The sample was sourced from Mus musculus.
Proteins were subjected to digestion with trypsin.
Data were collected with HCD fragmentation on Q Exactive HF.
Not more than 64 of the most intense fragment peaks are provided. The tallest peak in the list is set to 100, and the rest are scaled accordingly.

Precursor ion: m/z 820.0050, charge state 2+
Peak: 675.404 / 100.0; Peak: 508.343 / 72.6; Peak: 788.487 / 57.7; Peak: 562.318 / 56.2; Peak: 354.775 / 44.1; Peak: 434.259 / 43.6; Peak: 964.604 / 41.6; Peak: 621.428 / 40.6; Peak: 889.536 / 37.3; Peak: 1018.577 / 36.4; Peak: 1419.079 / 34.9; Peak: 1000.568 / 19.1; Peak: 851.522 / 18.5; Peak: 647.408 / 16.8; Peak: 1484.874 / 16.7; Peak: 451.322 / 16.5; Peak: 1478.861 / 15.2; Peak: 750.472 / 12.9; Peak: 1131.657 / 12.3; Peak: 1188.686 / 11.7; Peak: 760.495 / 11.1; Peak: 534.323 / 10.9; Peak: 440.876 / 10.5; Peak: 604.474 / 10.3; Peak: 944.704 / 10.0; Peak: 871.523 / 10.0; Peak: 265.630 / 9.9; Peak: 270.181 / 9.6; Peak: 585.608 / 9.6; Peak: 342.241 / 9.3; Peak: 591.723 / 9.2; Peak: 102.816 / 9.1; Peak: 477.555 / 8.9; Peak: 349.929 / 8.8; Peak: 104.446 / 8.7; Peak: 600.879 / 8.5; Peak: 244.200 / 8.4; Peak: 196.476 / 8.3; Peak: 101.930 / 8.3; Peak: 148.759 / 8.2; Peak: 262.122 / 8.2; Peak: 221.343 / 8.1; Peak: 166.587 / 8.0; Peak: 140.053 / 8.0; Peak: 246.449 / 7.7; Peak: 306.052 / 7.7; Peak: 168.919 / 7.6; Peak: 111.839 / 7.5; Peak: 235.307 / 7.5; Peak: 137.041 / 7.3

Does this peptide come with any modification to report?
Yes, report a TMTpro tag on the N-terminus and a TMTpro tag on K9.

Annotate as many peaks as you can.
451.322 → y1
508.343 → y2
621.428 → y3
750.472 → y4
851.522 → y5
964.604 → y6
434.259 → b1
562.318 → b2
675.404 → b3
788.487 → b4
889.536 → b5
1018.577 → b6
1131.657 → b7
1188.686 → b8
871.523 → b5-H2O
1000.568 → b6-H2O
534.323 → a2
647.408 → a3
760.495 → a4

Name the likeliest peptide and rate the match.
[+304.2071]-EQLLTELGK[+304.2071] (almost certain, 99%)

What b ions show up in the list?
b1, b2, b3, b4, b5, b6, b7 and b8.

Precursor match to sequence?
+6.4 ppm, based on a calculated m/z of 819.9997.

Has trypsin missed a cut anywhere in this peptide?
No missed sites.